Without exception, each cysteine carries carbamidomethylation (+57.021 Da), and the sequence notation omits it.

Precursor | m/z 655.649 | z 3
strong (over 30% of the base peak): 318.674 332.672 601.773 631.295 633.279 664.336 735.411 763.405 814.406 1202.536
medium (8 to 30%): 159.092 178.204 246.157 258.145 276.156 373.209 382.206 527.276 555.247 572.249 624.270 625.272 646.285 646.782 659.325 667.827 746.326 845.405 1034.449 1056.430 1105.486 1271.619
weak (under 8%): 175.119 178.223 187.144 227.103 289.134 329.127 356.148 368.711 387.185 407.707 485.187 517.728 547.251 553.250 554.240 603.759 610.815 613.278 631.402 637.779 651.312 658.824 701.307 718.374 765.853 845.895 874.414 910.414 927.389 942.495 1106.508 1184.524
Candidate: RPCLHVPACKDPEEEK (99%)
Theoretical neutral mass: 1963.9244 Da
Intensity explained: 61%
Bond coverage: 9 of 15
Neutral mass: 1963.925 Da
Peak labels: y2 = 276.156, y5 = 631.295, y6 = 746.326, y7 = 874.414, y8 = 1034.449, y8++ = 517.728, y9 = 1105.486, y9++ = 553.250, y10 = 1202.536, y10++ = 601.773, y11++ = 651.312, b4 = 527.276, b5 = 664.336, b5++ = 332.672, b6 = 763.405, b6++ = 382.206, b11++ = 667.827, b14++ = 845.405, y2-H2O = 258.145, y3-H2O = 387.185, y5-H2O = 613.278, y10-H2O = 1184.524, b11-H2O++ = 658.824, a6 = 735.411, internal PE = 227.103, internal CK = 289.134, internal PAC = 329.127, internal PEE = 356.148, internal PEEE = 485.187, internal PACKD = 572.249, b11-H2O++ isotope = 659.325

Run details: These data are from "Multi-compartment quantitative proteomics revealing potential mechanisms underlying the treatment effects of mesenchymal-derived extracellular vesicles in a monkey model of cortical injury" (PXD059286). Derived from Macaca mulatta. Sample details: material: depleted plasma; health: cortical injury of primary motor cortex; time: 14 days after injury (before second infusion). The digest was prepared with trypsin. The mass spectrometer used was Orbitrap Fusion Lumos, with HCD as the fragmentation method.